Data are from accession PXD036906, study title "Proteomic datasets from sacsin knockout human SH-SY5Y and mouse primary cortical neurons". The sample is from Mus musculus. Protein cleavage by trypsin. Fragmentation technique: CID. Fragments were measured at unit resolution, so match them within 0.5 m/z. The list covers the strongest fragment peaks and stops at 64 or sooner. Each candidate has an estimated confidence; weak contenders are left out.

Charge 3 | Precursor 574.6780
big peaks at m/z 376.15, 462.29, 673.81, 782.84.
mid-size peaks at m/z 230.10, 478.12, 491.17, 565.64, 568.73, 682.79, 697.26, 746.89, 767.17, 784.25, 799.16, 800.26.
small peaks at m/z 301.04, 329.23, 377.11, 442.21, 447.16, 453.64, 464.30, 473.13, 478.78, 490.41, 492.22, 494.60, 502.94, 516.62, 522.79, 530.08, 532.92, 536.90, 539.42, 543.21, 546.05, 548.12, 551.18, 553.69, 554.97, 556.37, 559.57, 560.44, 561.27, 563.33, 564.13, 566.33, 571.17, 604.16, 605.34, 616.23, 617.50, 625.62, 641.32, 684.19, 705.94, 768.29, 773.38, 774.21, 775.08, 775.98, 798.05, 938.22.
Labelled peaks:
376.15,y1 +K(+229.16)
491.17,y2 +D
604.16,y3 +L
767.17,y4 +Y
462.29,y5++ +R
641.32,y8++ +ELD
697.26,y9++ +I
329.23,b1 +(+229.16)-V
442.21,b2 +I
571.17,b3 +E
684.19,b4 +L
799.16,b5 +D
478.12,b6++ +R
559.57,b7++ +Y
616.23,b8++ +L
673.81,b9++ +D
473.13,y2-H2O
301.04,a1
543.21,a3
568.73,precursor-H2O+++
377.11,y1 isotope
492.22,y2 isotope
605.34,y3 isotope
768.29,y4 isotope
800.26,b5 isotope
Possible sequences: {"(+229.16)-VIELDRYLDK(+229.16)": "99%"}
PTMs: a TMT 6/10/11-plex tag on the N-terminus and a TMT 6/10/11-plex tag on K10 | Calculated monoisotopic mass: 1721.0129 Da | Precursor error: -0.4 ppm | Intensity explained: 61% | Backbone bonds with an ion: 9 of 9 | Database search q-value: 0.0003 | Precursor neutral mass: 1721.012 Da | Order taken from the database: none